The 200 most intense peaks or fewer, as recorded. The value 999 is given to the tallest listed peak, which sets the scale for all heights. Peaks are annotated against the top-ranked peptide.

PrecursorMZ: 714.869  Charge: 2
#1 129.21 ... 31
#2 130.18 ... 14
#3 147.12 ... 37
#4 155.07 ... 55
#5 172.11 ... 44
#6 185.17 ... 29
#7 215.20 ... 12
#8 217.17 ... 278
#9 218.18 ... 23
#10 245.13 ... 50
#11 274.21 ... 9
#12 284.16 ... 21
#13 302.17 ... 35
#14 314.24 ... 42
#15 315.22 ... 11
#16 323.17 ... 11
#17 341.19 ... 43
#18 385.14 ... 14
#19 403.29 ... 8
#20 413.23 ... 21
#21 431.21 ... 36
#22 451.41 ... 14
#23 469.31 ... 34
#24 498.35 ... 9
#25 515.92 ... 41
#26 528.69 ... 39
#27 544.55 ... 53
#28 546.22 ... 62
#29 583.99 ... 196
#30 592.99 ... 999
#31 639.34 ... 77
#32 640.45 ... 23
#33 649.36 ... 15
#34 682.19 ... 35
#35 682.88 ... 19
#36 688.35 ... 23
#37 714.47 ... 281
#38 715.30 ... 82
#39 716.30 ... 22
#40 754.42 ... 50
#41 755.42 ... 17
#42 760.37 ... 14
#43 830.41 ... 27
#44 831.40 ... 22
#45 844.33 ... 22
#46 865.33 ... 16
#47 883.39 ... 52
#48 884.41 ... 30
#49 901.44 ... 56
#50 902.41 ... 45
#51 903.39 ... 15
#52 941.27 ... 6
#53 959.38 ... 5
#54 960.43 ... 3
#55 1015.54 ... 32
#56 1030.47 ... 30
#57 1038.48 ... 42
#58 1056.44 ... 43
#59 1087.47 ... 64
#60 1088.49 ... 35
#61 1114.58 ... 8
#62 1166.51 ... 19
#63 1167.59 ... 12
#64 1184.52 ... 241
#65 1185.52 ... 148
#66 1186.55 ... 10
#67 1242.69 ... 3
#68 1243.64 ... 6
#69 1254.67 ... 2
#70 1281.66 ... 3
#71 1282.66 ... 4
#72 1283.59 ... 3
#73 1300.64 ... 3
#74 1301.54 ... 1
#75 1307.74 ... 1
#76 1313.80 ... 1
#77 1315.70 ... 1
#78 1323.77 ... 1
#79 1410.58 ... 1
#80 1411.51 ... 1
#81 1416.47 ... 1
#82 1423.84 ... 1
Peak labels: 147.12 -> y1, 284.16 -> y2, 341.19 -> y3, 469.31 -> y4, 639.34 -> y6, 754.42 -> y7, 883.39 -> y8, 1030.47 -> y9, 515.92 -> y9^2+, 1087.47 -> y10, 1184.52 -> y11, 592.99 -> y11^2+, 245.13 -> b2, 546.22 -> b5, 1088.49 -> b10, 583.99 -> y11-18^2+, 217.17 -> a2, 314.24 -> a3, 640.45 -> y6 iso1, 755.42 -> y7 iso1, 884.41 -> y8 iso1, 1185.52 -> y11 iso1
Peptide: MIPGFEDGIKGHK (0.99)
Modifications: none
Molecular formula: C64H101N17O18S
Theoretical neutral mass: 1427.7231 Da
Observed mass: 1427.723 Da
Order taken from the database: M1-I2, G8-I9

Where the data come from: Proteins were cut into peptides with trypsin. Instrument = Orbitrap Fusion; fragmentation = HCD. Fragment masses are of low resolution, good to about 0.5 m/z.